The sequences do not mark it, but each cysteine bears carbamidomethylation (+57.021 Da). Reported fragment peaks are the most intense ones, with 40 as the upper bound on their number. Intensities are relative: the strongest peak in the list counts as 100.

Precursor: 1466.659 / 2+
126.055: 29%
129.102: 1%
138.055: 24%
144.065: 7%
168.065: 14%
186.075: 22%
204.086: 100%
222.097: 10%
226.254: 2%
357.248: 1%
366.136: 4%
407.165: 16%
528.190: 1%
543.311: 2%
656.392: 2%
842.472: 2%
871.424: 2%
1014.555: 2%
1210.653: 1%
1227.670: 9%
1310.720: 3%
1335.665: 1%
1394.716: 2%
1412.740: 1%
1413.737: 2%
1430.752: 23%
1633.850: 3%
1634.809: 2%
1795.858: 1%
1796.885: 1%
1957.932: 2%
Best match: N[+1704.6347]VTAWLGEPLK [0.90]
PTMs: an N-glycan of composition HexNAc6Hex3 on N1
Chemical formula: C123H198N20O61
Monoisotopic mass: 2931.3006 Da
Share of listed intensity explained: 75%
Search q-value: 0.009
Neutral mass: 2931.303 Da
Residues whose order the peaks leave open: N1-V2, T3-A4, G7-E8, P9-K11
Peak annotations: 357.25 y3 +PLK, 543.31 y5 +GE, 656.39 y6 +L, 842.47 y7 +W, 1014.56 y9 +TA, 871.42 b8, 129.10 y1-H2O, 138.06 oxonium HexNAc fragment, 144.07 oxonium HexNAc fragment, 168.07 oxonium HexNAc-2H2O, 186.08 oxonium HexNAc-H2O, 204.09 oxonium HexNAc, 366.14 oxonium HexHexNAc, 528.19 oxonium Hex2HexNAc, 1227.67 Y0, 1430.75 Y1, 1795.86 Y3, 1957.93 Y4

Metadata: Digestion: trypsin. Instrument for these spectra: Orbitrap Exploris 480.